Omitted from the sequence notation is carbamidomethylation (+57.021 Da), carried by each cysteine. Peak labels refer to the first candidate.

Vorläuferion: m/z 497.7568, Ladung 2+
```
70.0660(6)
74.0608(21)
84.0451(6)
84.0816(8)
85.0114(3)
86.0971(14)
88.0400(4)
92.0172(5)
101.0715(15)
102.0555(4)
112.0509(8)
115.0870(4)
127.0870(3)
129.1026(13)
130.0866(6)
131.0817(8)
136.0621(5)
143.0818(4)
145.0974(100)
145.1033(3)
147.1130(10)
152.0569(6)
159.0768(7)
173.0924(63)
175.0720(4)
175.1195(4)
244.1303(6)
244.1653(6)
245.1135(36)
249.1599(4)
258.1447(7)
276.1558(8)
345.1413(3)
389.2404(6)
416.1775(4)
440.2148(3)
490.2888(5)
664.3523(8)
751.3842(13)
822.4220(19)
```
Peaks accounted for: y1+ 147.1130 | y2+ 276.1558 | y3+ 389.2404 | y4+ 490.2888 | y6+ 664.3523 | y7+ 751.3842 | y8+ 822.4220 | b2+ 173.0924 | b3+ 244.1303 | y1-H2O+ 129.1026 | y1-NH3+ 130.0866 | y2-H2O+ 258.1447 | a1+ 74.0608 | a2+ 145.0974 | internal AA-CO 115.0870 | internal AS-CO 131.0817 | internal AA 143.0818 | internal AS 159.0768 | internal SS 175.0720 | imm E-H2O 84.0451 | imm K-NH3 84.0816 | imm L/I 86.0971 | imm E 102.0555
Top hit: TAASSSTLEK
Est. probability: 99%
Modified residues: none; Molecular formula: C40H71N11O18; Calculated monoisotopic mass: 993.4979 Da; Explained intensity: 75%; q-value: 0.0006; Cleavage: one end was not made by the enzyme

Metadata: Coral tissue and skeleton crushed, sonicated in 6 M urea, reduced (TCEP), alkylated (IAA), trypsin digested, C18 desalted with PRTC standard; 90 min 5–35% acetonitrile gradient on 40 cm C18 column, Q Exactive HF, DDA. Sample details: organism: Montipora capitata; material: coral tissue and skeletal matrix. The proteins were cleaved with trypsin. Fragmentation | HCD.